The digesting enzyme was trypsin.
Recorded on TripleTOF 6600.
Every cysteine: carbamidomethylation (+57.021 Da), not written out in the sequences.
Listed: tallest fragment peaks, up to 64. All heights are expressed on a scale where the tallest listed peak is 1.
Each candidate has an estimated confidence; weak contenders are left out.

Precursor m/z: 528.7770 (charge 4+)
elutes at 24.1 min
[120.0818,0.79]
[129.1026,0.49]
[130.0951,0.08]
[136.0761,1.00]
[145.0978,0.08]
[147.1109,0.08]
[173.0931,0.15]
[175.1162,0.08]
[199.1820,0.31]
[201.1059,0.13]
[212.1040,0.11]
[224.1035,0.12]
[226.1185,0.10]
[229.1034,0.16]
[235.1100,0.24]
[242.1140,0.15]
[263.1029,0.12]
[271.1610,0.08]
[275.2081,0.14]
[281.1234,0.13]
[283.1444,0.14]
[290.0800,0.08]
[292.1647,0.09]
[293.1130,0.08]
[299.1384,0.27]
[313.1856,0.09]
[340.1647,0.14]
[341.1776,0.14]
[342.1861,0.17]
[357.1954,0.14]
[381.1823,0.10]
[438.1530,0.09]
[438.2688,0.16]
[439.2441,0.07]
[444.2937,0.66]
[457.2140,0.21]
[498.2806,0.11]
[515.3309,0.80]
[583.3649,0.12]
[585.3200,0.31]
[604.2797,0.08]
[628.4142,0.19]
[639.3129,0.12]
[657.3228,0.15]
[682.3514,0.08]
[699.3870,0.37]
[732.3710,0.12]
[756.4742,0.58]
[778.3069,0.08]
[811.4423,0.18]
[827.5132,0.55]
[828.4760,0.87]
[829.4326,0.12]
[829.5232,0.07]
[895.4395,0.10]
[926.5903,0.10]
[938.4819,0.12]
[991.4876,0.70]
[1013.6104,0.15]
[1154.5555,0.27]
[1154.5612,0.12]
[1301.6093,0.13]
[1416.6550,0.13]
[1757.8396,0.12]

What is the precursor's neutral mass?
That works out to 2111.079 Da: (m/z − 1.00728) × 4.

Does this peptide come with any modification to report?
No modification to report.

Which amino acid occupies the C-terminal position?
K, lysine.

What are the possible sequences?
1. LIKPMIDFYYENFYKK (very high)

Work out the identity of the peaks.
136.08 (imm Y) | 120.08 (imm F) | 991.49 (y7) | 129.10 (y1-18) | 699.39 (y5) | 199.18 (a2) | 1154.56 (y8) | 457.21 (internal PMID) | 342.19 (internal PMI) | 438.27 (y3) | 275.21 (y2) | 357.20 (internal KPM) | 1301.61 (y9) | 1416.66 (y10) | 1757.84 (y13) | 583.36 (b5) | 682.35 (y5-17) | 604.28 (internal PMIDF) | 147.11 (y1)

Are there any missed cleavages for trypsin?
Missed after K15; count 1.

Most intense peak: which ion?
m/z 136.0761 is due to imm Y, that is, the immonium ion of tyrosine.

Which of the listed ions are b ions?
b5.

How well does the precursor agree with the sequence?
Against the calculated m/z of 528.7773, the error is -0.6 ppm.